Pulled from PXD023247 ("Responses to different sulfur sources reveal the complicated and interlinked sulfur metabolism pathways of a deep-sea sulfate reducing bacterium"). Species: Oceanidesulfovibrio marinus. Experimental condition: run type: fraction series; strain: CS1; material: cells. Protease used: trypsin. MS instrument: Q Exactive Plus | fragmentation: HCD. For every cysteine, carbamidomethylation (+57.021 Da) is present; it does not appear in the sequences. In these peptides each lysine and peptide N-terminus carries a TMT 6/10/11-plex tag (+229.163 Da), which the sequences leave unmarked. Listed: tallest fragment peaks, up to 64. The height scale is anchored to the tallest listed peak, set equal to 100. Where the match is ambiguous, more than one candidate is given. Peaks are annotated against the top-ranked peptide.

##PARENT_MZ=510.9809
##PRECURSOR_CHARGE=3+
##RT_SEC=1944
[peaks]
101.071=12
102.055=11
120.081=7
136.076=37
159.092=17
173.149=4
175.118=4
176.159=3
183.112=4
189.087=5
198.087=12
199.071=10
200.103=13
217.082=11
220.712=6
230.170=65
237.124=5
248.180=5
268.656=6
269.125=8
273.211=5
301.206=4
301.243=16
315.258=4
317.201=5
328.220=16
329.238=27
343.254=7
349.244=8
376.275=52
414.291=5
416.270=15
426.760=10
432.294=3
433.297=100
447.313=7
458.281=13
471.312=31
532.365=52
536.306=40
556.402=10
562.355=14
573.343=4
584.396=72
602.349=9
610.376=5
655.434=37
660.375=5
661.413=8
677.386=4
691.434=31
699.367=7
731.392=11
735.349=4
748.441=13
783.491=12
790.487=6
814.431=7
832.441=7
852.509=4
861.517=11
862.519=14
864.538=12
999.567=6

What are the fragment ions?
immonium Q	101.07
immonium E	102.06
SE-CO internal	189.09
SE-H2O internal	199.07
AQ internal	200.10
SE internal	217.08
tag ion	230.17
a_1	273.21
b_1	301.21
y_1	376.28
b_2	414.29
y_2-NH3	416.27
y_2	433.30
b_3	471.31
y_3	532.37
a_4	556.40
b_4	584.40
b_5	655.43
y_4	661.41
y_5	748.44
b_6	783.49
b_7-H2O	852.51
b_8	999.57

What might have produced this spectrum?
ALGIAQSEVGK [confident]
Probably co-isolated: SVWETYCK/3 at m/z 510.94, with y_2 536.31, b_3 602.35, y_3 699.37, b_4 731.39, b_5 832.44